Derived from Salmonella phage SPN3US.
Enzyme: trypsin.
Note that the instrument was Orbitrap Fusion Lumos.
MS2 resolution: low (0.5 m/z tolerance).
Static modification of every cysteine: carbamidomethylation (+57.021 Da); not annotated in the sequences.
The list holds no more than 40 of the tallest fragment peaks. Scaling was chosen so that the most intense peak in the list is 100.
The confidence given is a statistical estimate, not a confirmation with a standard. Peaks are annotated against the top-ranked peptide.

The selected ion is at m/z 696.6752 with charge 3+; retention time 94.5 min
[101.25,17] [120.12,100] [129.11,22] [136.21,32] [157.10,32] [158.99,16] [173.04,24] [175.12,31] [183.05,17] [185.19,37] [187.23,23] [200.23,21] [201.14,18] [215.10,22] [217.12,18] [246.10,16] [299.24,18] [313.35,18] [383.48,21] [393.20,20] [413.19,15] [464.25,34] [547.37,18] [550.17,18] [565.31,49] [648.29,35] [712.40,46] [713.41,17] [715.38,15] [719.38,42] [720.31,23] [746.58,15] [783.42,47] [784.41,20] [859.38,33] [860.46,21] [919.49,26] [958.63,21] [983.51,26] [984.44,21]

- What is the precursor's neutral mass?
  In daltons, 2087.004, from (m/z − 1.00728) × 3.

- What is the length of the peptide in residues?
  It has 19 residues.

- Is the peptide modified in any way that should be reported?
  Yes, list oxidation on M14.

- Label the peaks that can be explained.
  - 120.12: imm F
- 565.31: y5
- 783.42: y7
- 712.40: y6
- 185.19: b2
- 464.25: y4
- 859.38: b8
- 157.10: y1-H2O or a2
- 175.12: y1
- 983.51: y9
- 860.46: b8 iso1
- 984.44: y9 iso1
- 784.41: y7 iso1
- 393.20: y3
- 547.37: y5-H2O
- 313.35: b3
- 713.41: y6 iso1
- 246.10: y2

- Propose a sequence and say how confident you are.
  LAQTNSEDVFSLAM(+15.99)TAFAR 99%